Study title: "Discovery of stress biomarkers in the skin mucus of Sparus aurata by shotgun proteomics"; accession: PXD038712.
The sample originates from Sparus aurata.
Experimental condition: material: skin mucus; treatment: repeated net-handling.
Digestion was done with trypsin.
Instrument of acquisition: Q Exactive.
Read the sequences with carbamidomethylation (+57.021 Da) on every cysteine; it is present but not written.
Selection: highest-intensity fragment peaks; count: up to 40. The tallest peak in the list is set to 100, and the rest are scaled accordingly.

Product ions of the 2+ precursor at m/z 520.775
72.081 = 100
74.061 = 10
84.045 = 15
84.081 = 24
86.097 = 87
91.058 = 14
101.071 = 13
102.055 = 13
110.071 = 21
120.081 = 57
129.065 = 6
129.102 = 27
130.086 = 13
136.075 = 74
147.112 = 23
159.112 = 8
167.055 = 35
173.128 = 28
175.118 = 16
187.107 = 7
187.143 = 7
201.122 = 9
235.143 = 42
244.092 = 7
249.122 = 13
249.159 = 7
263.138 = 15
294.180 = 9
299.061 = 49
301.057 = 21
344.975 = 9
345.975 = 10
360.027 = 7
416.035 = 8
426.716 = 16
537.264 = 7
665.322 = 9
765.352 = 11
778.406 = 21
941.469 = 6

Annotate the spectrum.
y1 +K 147.11
y2 +F 294.18
y4 +NE 537.26
y5 +Q 665.32
y6 +I 778.41
y7 +Y 941.47
b2 +VY 263.14
y1-H2O 129.10
y1-NH3 130.09
a2 235.14
internal NE 244.09
immonium V 72.08
immonium E-H2O 84.05
immonium K-NH3 84.08
immonium L/I 86.10
immonium Q 101.07
immonium E 102.06
immonium F 120.08
immonium Y 136.08

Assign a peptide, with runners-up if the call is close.
VYIQNEFK, 99%

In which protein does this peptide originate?
Leucine rich pentatricopeptide repeat containing (LRPPRC, A0A671YBL8), residues 192 to 199.